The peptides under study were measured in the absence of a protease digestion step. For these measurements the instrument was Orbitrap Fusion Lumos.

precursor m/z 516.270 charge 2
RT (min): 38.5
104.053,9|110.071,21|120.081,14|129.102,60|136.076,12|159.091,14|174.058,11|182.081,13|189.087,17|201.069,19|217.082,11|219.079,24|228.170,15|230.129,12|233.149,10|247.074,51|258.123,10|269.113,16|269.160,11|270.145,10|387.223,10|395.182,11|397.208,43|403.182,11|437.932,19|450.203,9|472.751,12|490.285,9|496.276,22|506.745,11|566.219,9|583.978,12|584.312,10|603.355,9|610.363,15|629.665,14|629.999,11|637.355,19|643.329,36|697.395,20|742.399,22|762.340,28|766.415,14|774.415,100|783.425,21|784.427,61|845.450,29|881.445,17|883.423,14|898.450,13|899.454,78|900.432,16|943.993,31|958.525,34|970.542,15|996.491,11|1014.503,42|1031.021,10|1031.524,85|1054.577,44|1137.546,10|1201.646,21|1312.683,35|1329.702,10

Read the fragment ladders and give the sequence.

With m/z 516.270 and charge 2+, the precursor has a neutral mass of 1030.525 Da.

y ions, from the C-terminus, starting at water plus a proton (19.018):
y2 233.149: +214.131 = tentatively L/I + T, order unknown
y4 490.285: +257.136 = tentatively A + W, or E + K, or R + T, order unknown
y5 637.355: +147.070 = F
y6 774.415: +137.060 = H
y7 845.450: +71.035 = A
Intact peptide (MH+) less the final y ion: 186.08 = W

b series (read from the N-terminus; start 1.007, a proton):
b2 258.123: +257.116 = tentatively A + W, or E + Q, order unknown
b3 395.182: +137.059 = H
b(n) 900.432: +505.250 = a stretch of undetermined residues
Spacing between the final b ion and MH+ minus water: 113.09 = L/I

Given the precursor mass, the b ion at 900.432 and the y ion at 233.149 break bonds that are 101.04 apart: T

That gives WAHF<257.136>TL; these steps do not settle the rest. I and L are not distinguished.

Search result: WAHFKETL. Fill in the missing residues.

- KE: calculated 257.138, observed 257.136
Its calculated mass is 1030.524 Da, and the precursor gives 1030.525.

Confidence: almost certain
Fragment matches:
110.071 → imm. H
120.081 → imm. F
159.091 → imm. W
230.129 → a2
233.149 → y2
258.123 → b2
395.182 → b3
490.285 → y4
637.355 → y5
774.415 → y6
845.450 → y7
900.432 → b7
1031.524 → prec
Likely interfering peptide: MDSSLVKSY (2+), giving y1 182.081, b2 247.074, y2 269.113, y3 397.208, y4 496.276, y7 783.425, y8 898.450